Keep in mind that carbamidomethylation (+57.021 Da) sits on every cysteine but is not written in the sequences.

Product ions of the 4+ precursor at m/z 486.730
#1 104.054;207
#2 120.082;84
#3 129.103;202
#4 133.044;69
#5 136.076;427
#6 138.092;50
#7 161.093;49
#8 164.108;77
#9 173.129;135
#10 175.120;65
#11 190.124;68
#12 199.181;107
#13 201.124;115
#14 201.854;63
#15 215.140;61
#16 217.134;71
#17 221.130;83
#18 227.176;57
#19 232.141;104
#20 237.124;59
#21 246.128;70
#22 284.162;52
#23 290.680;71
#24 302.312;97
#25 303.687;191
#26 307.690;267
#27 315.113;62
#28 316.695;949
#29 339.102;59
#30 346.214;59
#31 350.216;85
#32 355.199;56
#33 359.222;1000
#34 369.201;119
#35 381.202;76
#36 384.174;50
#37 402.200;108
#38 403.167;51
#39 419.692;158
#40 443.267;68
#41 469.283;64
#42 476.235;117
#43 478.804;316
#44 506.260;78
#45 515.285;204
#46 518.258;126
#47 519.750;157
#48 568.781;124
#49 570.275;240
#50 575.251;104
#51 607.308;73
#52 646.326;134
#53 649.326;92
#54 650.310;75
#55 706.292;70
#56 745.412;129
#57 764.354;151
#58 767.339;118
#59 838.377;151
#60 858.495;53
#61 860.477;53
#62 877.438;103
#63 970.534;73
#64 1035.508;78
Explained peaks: 104.054 = M immonium | 133.044 = C(cam) immonium | 175.120 = y1+ | 232.141 = y2+ | 315.113 = b3-H2O+ | 369.201 = y3+ | 384.174 = y6++ | 403.167 = internal CIE | 419.692 = y7++ | 476.235 = y8++ | 506.260 = y4+ | 519.750 = y9++ | 570.275 = y10++ | 575.251 = b5+ | 607.308 = y5+ | 706.292 = b6+ | 767.339 = y6+ | 838.377 = y7+
Hits: {"ATCIEMVTSLACTHHGR": 0.99}
Modified residues: only the fixed ones
Theoretical neutral mass: 1942.8812 Da
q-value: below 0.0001
Source protein: 26S proteasome non-ATPase regulatory subunit 5 (PSMD5, Q0P5A6)
Observed mass: 1942.891 Da
Stretches of unproven order: A1-E5

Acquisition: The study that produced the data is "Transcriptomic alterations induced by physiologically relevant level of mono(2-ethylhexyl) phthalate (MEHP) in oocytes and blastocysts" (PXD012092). Organism: Bos taurus. Proteolysis: trypsin. Note that the instrument was Q Exactive.